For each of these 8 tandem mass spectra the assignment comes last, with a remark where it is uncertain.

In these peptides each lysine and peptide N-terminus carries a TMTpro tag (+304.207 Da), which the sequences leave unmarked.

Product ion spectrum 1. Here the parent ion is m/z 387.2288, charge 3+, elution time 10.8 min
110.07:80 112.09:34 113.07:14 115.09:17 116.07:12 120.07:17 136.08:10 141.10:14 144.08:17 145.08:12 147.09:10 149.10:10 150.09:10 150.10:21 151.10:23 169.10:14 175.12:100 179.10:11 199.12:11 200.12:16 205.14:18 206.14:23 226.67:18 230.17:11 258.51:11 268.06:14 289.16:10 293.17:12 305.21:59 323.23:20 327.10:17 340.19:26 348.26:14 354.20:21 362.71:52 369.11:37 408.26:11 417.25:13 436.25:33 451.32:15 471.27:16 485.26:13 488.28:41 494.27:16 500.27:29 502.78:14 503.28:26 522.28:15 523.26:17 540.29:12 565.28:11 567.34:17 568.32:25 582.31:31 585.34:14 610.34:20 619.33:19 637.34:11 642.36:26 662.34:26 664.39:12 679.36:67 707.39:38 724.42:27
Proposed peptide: no confident match

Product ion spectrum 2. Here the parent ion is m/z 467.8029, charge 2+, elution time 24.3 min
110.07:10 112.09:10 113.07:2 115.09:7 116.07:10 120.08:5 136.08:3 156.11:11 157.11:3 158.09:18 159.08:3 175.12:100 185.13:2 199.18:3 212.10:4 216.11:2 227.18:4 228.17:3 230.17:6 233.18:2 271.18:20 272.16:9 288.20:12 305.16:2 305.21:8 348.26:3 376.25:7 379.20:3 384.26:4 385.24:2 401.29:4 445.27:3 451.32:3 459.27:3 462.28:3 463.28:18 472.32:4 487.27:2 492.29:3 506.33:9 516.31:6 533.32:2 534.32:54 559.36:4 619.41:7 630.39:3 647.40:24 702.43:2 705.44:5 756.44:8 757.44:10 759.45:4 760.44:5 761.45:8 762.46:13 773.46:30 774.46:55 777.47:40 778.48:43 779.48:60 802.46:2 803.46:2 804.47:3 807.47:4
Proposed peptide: unidentified

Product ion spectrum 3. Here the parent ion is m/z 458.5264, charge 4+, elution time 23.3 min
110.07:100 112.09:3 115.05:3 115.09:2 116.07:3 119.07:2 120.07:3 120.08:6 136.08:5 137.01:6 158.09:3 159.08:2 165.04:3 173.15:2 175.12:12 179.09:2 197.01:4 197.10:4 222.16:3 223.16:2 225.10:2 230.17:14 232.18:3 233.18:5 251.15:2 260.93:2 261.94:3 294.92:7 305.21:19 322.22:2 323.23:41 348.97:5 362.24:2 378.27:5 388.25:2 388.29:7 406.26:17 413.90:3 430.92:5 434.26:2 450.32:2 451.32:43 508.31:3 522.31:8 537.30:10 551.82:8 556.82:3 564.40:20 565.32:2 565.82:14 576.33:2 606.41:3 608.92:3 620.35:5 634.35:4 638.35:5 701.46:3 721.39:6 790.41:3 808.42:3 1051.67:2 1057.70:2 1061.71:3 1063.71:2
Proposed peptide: none found

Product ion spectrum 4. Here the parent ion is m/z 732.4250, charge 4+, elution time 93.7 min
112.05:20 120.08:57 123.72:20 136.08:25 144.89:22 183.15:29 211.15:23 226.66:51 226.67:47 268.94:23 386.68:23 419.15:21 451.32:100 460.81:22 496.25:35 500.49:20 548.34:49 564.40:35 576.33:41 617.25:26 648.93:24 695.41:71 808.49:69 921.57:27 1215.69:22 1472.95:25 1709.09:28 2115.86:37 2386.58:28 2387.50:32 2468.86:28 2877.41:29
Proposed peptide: TAAFLLPILSQIYTDGPGEALK
Match confidence: 90%
Labelled peaks:
112.05:20 [unknown] 120.08:57 [immonium F] 123.72:20 [unknown] 136.08:25 [immonium Y] 144.89:22 [unknown] 183.15:29 [unknown] 211.15:23 [unknown] 226.66:51 [unknown] 226.67:47 [unknown] 268.94:23 [unknown] 386.68:23 [unknown] 419.15:21 [unknown] 451.32:100 [y(1)] 460.81:22 [unknown] 496.25:35 [unknown] 500.49:20 [unknown] 548.34:49 [b(3)] 564.40:35 [y(2)] 576.33:41 [unknown] 617.25:26 [unknown] 648.93:24 [unknown] 695.41:71 [b(4)] 808.49:69 [b(5)] 921.57:27 [b(6)] 1215.69:22 [unknown] 1472.95:25 [unknown] 1709.09:28 [unknown] 2115.86:37 [unknown] 2386.58:28 [unknown] 2387.50:32 [unknown] 2468.86:28 [unknown] 2877.41:29 [unknown]

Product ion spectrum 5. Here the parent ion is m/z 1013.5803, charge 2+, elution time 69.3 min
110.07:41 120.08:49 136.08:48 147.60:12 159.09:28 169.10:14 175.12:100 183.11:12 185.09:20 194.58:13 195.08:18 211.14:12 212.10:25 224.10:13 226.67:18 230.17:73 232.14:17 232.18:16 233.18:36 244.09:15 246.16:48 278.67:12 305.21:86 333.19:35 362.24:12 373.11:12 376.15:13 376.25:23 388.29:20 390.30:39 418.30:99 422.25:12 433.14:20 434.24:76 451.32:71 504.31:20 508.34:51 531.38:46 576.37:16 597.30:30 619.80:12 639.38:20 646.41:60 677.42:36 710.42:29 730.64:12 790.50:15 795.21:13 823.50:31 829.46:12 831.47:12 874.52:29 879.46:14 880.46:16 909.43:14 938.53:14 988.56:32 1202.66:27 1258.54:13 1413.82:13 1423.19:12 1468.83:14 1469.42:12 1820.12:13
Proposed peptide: none found

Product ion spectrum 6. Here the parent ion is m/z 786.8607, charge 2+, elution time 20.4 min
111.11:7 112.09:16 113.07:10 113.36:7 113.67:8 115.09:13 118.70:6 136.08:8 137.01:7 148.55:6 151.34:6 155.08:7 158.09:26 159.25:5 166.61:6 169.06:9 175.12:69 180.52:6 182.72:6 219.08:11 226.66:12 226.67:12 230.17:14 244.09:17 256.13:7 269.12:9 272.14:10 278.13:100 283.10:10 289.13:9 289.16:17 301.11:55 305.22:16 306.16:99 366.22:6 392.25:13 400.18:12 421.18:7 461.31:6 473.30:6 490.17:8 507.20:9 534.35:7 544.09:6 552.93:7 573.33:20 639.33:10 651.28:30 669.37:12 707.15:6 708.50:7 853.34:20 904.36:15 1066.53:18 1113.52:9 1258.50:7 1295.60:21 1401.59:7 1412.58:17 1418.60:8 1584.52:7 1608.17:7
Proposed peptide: SVGGDSDTEDMR
Match confidence: 90%
Labelled peaks:
111.11:7 [unknown] 112.09:16 [immonium R-NH3] 113.07:10 [unknown] 113.36:7 [unknown] 113.67:8 [unknown] 115.09:13 [unknown] 118.70:6 [unknown] 136.08:8 [unknown] 137.01:7 [unknown] 148.55:6 [unknown] 151.34:6 [unknown] 155.08:7 [unknown] 158.09:26 [y(1)-NH3] 159.25:5 [unknown] 166.61:6 [unknown] 169.06:9 [unknown] 175.12:69 [y(1)] 180.52:6 [unknown] 182.72:6 [unknown] 219.08:11 [unknown] 226.66:12 [unknown] 226.67:12 [unknown] 230.17:14 [unknown] 244.09:17 [unknown] 256.13:7 [unknown] 269.12:9 [unknown] 272.14:10 [unknown] 278.13:100 [unknown] 283.10:10 [unknown] 289.13:9 [y(2)-NH3] 289.16:17 [unknown] 301.11:55 [unknown] 305.22:16 [tag ion] 306.16:99 [y(2)] 366.22:6 [unknown] 392.25:13 [b(1)] 400.18:12 [unknown] 421.18:7 [y(3)] 461.31:6 [unknown] 473.30:6 [b(2)-H2O] 490.17:8 [unknown] 507.20:9 [unknown] 534.35:7 [unknown] 544.09:6 [unknown] 552.93:7 [unknown] 573.33:20 [unknown] 639.33:10 [unknown] 651.28:30 [y(5)] 669.37:12 [unknown] 707.15:6 [unknown] 708.50:7 [unknown] 853.34:20 [y(7)] 904.36:15 [unknown] 1066.53:18 [unknown] 1113.52:9 [unknown] 1258.50:7 [unknown] 1295.60:21 [unknown] 1401.59:7 [unknown] 1412.58:17 [unknown] 1418.60:8 [unknown] 1584.52:7 [unknown] 1608.17:7 [unknown]

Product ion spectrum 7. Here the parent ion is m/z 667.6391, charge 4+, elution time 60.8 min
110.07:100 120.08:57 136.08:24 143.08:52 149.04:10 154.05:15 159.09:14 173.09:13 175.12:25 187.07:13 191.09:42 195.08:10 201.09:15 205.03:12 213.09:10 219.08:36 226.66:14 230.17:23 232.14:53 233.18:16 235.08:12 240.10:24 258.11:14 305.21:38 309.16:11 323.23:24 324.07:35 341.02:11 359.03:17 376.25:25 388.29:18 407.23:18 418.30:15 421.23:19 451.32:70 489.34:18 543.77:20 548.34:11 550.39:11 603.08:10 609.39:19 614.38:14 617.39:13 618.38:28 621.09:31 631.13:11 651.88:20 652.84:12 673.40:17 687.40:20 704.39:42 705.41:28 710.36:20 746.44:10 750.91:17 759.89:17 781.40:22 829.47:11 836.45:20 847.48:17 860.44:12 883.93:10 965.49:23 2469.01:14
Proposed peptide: none found

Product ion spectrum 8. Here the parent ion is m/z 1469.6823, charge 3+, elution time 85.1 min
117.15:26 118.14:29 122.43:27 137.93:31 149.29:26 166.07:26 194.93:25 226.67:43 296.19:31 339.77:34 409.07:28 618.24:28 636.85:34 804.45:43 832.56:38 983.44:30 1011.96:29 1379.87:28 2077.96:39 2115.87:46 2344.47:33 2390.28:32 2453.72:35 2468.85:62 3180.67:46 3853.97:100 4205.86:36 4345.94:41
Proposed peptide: no confident match

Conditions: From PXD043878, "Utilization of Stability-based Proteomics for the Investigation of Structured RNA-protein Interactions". Sample: Homo sapiens. Sample details: strain: LNCaP; material: nuclear lysate. Digestion protease: trypsin. Setup: Orbitrap Exploris 480, HCD.